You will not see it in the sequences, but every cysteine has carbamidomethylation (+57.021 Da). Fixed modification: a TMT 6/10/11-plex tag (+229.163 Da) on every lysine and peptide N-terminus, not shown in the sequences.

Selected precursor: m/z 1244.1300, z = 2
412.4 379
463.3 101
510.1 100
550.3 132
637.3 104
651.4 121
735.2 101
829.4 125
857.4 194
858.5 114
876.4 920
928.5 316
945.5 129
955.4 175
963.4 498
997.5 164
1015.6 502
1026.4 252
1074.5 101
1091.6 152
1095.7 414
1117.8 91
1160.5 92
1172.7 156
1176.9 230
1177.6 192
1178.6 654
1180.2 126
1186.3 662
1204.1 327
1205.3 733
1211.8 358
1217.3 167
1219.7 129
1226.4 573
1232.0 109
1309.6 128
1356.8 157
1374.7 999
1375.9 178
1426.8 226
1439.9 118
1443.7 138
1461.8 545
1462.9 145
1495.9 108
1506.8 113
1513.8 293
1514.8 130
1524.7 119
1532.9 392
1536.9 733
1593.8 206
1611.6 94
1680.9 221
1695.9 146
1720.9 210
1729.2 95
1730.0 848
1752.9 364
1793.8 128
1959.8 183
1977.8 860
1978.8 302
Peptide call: LS[Phospho]PQGYASPVSQSPQTSSK - very strong, 99%
Mods: phosphorylation on S2
Elemental formula: C99[13C]8H174N25[15N]2O38P
Precursor error: -0.2 ppm
Intensity explained: 61%
Bond coverage: 13 of 18
Source protein: Transcription factor GATA-4 (GATA4, P43694)
Organism: Homo sapiens
Neutral mass: 2486.245 Da
Identified fragments: 463.3 (y2) | 550.3 (y3) | 651.4 (y4) | 876.4 (y6) | 963.4 (y7) | 1091.6 (y8) | 1178.6 (y9) | 1374.7 (y11) | 1461.8 (y12) | 1532.9 (y13) | 1695.9 (y14) | 1752.9 (y15) | 1977.8 (y17) | 510.1 (b2) | 735.2 (b4) | 955.4 (b6) | 1026.4 (b7) | 1309.6 (b10) | 1524.7 (b12) | 1611.6 (b13) | 945.5 (y7-H2O) | 1074.5 (y8-NH3) | 1160.5 (y9-H2O) | 1443.7 (y12-H2O) | 412.4 (b2-H3PO4) | 637.3 (b4-H3PO4) | 857.4 (b6-H3PO4) | 928.5 (b7-H3PO4) | 1015.6 (b8-H3PO4) | 1211.8 (b10-H3PO4) | 1426.8 (b12-H3PO4) | 1506.8 (b12-H2O) | 1513.8 (b13-H3PO4) | 1593.8 (b13-H2O) | 858.5 (b6-H3PO4 iso1) | 1375.9 (y11 iso1) | 1462.9 (y12 iso1) | 1514.8 (b13-H3PO4 iso1) | 1978.8 (y17 iso1)

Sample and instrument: The biological material was derived from Homo sapiens. Sample conditions: strain: HEK293T; material: cells; extract: phosphopeptide enrichment (Fe-NTA); fraction: 6. Peptides were generated by digestion with trypsin. The instrument in this experiment was Orbitrap Fusion Lumos; ions were fragmented by CID. Fragment m/z values are accurate only to about 0.5.